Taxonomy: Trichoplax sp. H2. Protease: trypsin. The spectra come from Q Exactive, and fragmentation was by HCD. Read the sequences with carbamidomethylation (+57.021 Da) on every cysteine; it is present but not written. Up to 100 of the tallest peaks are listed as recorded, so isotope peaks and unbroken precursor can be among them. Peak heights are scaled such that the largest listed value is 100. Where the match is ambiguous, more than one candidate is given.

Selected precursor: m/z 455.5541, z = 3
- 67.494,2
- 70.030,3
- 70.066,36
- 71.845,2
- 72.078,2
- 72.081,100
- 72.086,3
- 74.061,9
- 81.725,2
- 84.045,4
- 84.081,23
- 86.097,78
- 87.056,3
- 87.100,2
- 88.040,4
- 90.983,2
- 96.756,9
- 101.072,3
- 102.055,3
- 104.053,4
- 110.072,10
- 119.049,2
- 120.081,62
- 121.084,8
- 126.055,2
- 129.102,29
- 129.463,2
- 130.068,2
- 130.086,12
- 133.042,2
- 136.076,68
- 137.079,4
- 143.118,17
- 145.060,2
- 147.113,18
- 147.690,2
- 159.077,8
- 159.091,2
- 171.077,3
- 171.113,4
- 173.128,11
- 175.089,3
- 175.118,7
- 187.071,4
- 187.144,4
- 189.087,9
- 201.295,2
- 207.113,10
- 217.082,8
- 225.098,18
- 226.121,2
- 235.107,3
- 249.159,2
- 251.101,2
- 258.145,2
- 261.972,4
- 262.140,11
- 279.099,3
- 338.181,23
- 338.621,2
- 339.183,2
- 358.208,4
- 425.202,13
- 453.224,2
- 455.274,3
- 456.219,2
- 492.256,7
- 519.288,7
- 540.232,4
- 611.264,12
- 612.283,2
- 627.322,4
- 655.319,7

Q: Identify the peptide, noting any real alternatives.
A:
* SHLPGYVADYDK (very high, 99%)

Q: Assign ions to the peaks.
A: 70.066 = imm(P); 72.081 = imm(V); 74.061 = y1^2; 84.081 = imm(K-NH3); 86.097 = imm(L/I); 87.100 = imm(L/I)+i; 88.040 = imm(D); 110.072 = imm(H); 129.102 = y1-H2O; 130.086 = y1-NH3; 136.076 = imm(Y); 137.079 = imm(Y)+i; 143.118 = int(VA-CO); 147.113 = y1; 159.077 = int(AD-CO); 171.113 = int(VA); 187.071 = int(AD); 225.098 = b2; 251.101 = int(DY-CO); 262.140 = y2; 279.099 = int(DY); 338.181 = b3; 339.183 = b3+i; 425.202 = y3; 492.256 = b5; 540.232 = y4; 611.264 = y5; 627.322 = a6; 655.319 = b6

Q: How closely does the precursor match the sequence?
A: Computed m/z 455.5542, giving -0.3 ppm error.

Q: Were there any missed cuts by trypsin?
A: Zero missed sites.